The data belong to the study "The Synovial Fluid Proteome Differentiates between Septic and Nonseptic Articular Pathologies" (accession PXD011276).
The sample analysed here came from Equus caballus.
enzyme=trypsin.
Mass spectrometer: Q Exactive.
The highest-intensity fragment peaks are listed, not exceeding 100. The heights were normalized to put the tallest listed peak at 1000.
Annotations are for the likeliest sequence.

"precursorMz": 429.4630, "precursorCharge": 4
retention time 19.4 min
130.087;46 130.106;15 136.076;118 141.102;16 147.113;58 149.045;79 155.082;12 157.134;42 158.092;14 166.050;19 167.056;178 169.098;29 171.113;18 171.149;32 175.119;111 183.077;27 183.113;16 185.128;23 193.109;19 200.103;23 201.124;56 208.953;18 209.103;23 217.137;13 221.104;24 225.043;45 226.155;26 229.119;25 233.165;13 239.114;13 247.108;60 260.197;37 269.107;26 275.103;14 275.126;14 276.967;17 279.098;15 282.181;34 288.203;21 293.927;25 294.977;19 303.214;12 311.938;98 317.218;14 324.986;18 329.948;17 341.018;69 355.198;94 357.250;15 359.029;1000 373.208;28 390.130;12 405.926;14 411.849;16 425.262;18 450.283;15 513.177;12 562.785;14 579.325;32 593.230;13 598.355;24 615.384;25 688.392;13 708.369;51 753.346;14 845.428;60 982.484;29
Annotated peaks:
136.076 imm. Y
157.134 a2
158.092 y1-NH3
175.119 y1
185.128 b2
303.214 y2
450.283 y3
562.785 y9++
579.325 y4
708.369 y5
845.428 y6
982.484 y7
Best candidate: LAQYDAAHHEEFKR
Certainty: near certain
Calculated mass: 1713.8223 Da
Intensity explained: 17%
Bonds covered: 9 of 13
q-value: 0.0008
Source protein: Nucleobindin-1 (NUCB1, A0A3Q2KN19)
Species: Equus caballus
Measured neutral mass: 1713.823 Da
Peptide ends: one end was not made by the enzyme